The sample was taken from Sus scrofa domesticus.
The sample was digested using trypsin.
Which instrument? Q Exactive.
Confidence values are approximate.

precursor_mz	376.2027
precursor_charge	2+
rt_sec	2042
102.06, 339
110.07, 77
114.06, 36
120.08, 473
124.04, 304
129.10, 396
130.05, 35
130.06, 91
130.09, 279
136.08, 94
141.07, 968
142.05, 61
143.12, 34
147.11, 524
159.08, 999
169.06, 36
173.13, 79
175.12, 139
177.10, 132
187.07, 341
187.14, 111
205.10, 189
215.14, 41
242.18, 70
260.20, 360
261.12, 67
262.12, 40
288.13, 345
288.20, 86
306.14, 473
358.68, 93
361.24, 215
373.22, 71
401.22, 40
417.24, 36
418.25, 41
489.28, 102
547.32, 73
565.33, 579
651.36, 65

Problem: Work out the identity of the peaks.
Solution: imm E (102.06) | imm F (120.08) | y1-H2O (129.10) | y1-NH3 (130.09) | y1 (147.11) | a2 (159.08) | b2-H2O (169.06) | int. GF-CO (177.10) | b2 (187.07) | int. TL-CO (187.14) | int. GF (205.10) | int. TL (215.14) | y2-H2O (242.18) | y2 (260.20) | int. GFT-H2O (288.13) | int. GFT (306.14) | y3 (361.24) | y5-H2O (547.32) | y5 (565.33)

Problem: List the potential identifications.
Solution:
1) GEGFTLK, 90%

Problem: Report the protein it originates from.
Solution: Alpha-2-macroglobulin (A2M, A0A8D1JCS4), residues 858 to 864; the same sequence is also encoded elsewhere (other genes: 11).

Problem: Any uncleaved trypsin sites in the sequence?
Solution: No site was missed.

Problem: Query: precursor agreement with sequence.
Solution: theoretical_mz=376.2029; error=-0.5 ppm.